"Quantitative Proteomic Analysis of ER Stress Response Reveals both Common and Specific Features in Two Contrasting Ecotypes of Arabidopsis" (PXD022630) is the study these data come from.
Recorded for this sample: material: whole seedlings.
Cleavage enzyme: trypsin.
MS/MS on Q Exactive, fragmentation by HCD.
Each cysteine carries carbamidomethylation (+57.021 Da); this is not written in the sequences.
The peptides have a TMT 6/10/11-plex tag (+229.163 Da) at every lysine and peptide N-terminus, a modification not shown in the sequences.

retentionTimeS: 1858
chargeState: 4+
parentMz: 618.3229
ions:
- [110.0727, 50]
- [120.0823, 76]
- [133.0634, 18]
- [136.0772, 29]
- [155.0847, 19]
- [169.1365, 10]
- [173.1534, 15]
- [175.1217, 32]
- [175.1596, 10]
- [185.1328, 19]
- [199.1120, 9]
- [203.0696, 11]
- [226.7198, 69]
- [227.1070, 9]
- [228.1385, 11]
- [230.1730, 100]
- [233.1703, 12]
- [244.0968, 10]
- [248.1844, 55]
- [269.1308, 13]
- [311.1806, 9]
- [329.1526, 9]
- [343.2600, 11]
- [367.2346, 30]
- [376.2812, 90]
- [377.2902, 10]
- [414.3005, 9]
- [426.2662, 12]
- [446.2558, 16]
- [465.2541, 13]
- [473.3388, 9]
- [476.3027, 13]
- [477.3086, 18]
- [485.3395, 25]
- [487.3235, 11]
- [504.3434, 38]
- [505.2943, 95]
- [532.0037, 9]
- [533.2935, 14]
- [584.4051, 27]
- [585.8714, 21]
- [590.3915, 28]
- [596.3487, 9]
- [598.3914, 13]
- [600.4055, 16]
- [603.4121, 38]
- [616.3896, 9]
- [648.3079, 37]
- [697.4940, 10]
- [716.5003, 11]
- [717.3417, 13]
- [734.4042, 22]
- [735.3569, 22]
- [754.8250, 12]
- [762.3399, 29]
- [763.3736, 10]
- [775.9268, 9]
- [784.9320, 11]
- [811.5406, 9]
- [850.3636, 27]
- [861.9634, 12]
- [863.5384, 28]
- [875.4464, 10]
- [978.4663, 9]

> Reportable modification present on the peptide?
No modifications to list.

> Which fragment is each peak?
376.28 -> y1 +K; 504.34 -> y2 +Q; 603.41 -> y3 +V; 716.50 -> y4 +I; 863.54 -> y5 +F; 446.26 -> b2 +TD; 533.29 -> b3 +S; 648.31 -> b4 +D; 735.36 -> b5 +S; 850.36 -> b6 +D; 978.47 -> b7 +Q; 487.32 -> y2-NH3; 717.34 -> b5-H2O; 505.29 -> a3; 329.15 -> int. DNV; 120.08 -> immonium F; 230.17 -> cleaved tag; 377.29 -> y1 13C

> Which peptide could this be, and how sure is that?
TDSDSDQDSDNVVFIVQK
Reliability: 0.99
Alternatives: -